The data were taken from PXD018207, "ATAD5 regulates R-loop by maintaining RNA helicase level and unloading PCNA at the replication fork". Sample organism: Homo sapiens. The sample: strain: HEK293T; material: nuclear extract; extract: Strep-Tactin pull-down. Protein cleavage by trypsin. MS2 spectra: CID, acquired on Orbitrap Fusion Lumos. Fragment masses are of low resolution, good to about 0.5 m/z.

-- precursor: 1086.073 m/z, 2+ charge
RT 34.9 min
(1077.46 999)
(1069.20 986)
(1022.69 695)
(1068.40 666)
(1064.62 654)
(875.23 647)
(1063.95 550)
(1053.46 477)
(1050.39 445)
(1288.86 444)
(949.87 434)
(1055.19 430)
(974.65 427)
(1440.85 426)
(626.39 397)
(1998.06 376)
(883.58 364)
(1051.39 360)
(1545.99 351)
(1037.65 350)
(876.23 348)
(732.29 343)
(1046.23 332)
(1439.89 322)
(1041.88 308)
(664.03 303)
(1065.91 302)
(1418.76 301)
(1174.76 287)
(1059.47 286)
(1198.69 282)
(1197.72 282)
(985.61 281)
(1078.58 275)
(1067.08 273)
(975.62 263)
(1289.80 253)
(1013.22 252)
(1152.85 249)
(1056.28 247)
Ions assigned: 732.29 -> y6 | 974.65 -> y8 | 1174.76 -> y10 | 1288.86 -> y11 | 1545.99 -> y13 | 626.39 -> b5 | 883.58 -> b7 | 1068.40 -> b9 | 1197.72 -> b10 | 1439.89 -> b12 | 1077.46 -> prec-18(2+) | 975.62 -> y8 M+1 | 1289.80 -> y11 M+1
Best match: VRQLEQENAELETTLLER, probability 90%
Chemical formula: C91H155N27O34 | Monoisotopic mass: 2170.1230 Da | Matched intensity: 33% | Bonds covered: 6 of 17 | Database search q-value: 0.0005 | Protein match: Keratin, type I cuticular Ha7 (KRT37, O76014) | Species: Homo sapiens | Residues whose order the peaks leave open: V1-E5, Q6-E7, L11-E12, T13-R18